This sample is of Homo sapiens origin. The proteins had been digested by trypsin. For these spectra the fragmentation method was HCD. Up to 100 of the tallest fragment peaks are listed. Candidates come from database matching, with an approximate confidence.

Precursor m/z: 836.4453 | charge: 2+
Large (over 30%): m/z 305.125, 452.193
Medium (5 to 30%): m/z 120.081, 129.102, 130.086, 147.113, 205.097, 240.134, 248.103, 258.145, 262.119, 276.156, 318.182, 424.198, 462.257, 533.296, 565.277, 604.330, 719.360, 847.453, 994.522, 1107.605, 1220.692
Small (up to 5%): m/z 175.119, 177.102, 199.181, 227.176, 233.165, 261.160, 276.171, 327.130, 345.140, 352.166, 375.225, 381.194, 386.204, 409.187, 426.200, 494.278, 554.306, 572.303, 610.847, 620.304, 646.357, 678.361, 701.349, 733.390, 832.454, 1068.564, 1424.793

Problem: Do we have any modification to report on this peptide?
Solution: Yes, carbamylation on the N-terminus.

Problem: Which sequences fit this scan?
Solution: (carb)-GFGFILFKDAASVEK, 99%

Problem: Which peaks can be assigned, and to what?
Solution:
305.125,b3
452.193,b4
994.522,y9
1107.605,y10
248.103,b2
120.081,immonium F
565.277,b5
129.102,y1-H2O
258.145,y2-H2O
719.360,y7
276.156,y2
847.453,y8
462.257,y4
147.113,y1
424.198,a4
604.330,y6
1220.692,y11
130.086,y1-NH3
205.097,FG internal
318.182,GFI internal
533.296,y5
375.225,y3
233.165,FI-CO internal
352.166,FGF internal
177.102,FG-CO internal
276.171,FK internal
261.160,FI internal
199.181,IL-CO internal
610.847,y11 2+
678.361,b6
554.306,y10 2+
227.176,IL internal
701.349,y7-H2O
345.140,DAAS internal
386.204,KDAA internal

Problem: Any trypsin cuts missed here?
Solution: Cleavage was missed after K8, for a total of 1.

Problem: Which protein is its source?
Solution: Heterogeneous nuclear ribonucleoprotein A/B (HNRNPAB, Q99729), residues 111 to 125.